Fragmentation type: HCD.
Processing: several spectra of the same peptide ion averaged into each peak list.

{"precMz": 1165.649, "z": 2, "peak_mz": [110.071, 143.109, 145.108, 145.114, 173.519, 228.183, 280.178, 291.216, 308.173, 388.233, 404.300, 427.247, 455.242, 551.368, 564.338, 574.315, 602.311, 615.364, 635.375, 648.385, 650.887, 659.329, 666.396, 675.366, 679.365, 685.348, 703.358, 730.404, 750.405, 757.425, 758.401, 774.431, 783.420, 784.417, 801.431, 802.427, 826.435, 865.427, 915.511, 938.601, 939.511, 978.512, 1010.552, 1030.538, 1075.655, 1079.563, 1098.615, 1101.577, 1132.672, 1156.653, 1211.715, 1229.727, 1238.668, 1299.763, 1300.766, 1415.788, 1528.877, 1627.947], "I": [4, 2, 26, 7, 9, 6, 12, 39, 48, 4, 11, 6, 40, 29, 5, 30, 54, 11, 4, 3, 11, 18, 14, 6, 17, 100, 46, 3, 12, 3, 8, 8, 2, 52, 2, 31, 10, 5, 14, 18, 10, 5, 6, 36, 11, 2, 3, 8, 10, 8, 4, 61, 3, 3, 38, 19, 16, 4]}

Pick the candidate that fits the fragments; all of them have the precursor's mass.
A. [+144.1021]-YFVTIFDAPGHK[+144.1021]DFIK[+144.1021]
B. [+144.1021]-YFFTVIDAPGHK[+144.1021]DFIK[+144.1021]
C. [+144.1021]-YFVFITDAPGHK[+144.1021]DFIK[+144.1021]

B
Totals of matched b and y ions: 17 for A, 22 for B and 17 for C.

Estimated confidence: 99%
Peak identities: 110.071 is imm(H) | 145.108 is whole tag | 280.178 is a1 | 291.216 is y1 | 308.173 is b1 | 388.233 is int K[+144.1021]D | 404.300 is y2 | 427.247 is a2 | 455.242 is b2 | 551.368 is y3 | 564.338 is int PGHK[+144.1021] | 574.315 is a3 | 602.311 is b3 | 615.364 is y8^2 | 648.385 is y4-18 | 650.887 is y9^2 | 666.396 is y4 | 675.366 is a4 | 679.365 is int PGHK[+144.1021]D | 685.348 is b4-18 | 703.358 is b4 | 774.431 is a5 | 784.417 is b5-18 | 802.427 is b5 | 826.435 is int PGHK[+144.1021]DF | 915.511 is b6 | 938.601 is y5 | 1030.538 is b7 | 1075.655 is y6 | 1101.577 is b8 | 1132.672 is y7 | 1156.653 is p-18^2 | 1211.715 is y8-18 | 1229.727 is y8 | 1300.766 is y9 | 1415.788 is y10 | 1528.877 is y11 | 1627.947 is y12